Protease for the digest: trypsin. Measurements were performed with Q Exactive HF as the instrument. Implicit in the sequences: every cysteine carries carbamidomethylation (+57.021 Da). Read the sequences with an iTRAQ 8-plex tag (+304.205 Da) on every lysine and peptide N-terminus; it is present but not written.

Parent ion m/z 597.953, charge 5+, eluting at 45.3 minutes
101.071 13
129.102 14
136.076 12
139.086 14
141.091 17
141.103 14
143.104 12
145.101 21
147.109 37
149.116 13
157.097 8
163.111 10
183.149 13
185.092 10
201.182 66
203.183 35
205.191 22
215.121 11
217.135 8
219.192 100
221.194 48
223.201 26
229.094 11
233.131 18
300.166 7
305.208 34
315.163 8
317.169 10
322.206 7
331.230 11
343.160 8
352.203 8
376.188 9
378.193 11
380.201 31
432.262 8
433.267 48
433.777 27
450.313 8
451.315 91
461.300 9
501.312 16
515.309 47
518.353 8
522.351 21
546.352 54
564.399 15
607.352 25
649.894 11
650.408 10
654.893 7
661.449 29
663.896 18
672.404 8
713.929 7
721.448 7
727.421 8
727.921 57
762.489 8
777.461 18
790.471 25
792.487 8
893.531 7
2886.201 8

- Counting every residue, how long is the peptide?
  Length: 20 residues.

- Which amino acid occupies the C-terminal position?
  Lysine (K).

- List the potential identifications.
  EKYPSLQVIGGNVVTAAQAK
Match confidence: 99%
Other contenders: n/a

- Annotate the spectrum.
  451.32: y1+; 522.35: y2+; 650.41: y3+; 721.45: y4+; 792.49: y5+; 893.53: y6+; 433.78: b2++; 515.31: b3++; 607.35: b5++; 663.90: b6++; 727.92: b7++; 777.46: b8++; 654.89: b6-H2O++; 101.07: Q immonium; 136.08: Y immonium; 305.21: intact tag

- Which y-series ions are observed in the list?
  y1, y2, y3, y4, y5 and y6.

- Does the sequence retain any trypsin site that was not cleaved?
  1 altogether: after K2.